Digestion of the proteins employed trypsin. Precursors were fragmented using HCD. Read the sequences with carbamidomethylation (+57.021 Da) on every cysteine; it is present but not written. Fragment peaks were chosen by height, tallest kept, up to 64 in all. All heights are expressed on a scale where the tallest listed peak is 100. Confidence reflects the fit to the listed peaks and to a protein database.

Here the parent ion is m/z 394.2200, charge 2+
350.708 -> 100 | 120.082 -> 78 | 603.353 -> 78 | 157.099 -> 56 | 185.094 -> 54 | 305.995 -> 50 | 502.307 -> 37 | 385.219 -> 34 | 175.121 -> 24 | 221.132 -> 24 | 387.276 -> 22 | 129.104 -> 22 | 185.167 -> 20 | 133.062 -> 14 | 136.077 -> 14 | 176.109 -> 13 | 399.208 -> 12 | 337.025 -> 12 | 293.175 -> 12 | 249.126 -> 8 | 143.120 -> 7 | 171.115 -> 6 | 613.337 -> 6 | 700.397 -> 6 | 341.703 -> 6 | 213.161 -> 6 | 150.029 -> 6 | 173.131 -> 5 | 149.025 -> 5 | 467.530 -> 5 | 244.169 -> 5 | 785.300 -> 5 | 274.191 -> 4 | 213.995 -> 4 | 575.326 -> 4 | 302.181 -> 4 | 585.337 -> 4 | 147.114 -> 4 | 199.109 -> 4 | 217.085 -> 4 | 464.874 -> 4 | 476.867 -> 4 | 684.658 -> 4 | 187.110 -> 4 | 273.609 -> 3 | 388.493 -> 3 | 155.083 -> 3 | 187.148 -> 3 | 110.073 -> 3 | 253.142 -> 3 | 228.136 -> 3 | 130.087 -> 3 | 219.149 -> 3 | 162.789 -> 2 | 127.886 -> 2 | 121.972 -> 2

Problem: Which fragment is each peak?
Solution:
y1 +R 175.121
y2 +V 274.191
y3 +L 387.276
y4 +D 502.307
y5 +T 603.353
y5^2+ 302.181
y6^2+ +P 350.708
b2 +SP 185.094
y5-H2O 585.337
y5-H2O^2+ 293.175
y6-H2O^2+ 341.703
a2 157.099
prec-H2O^2+ 385.219
int(PT-CO) 171.115
int(LV-CO) 185.167
int(PT) 199.109
int(LV) 213.161
int(TD) 217.085

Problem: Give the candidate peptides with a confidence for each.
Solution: SPTDLVR [near certain]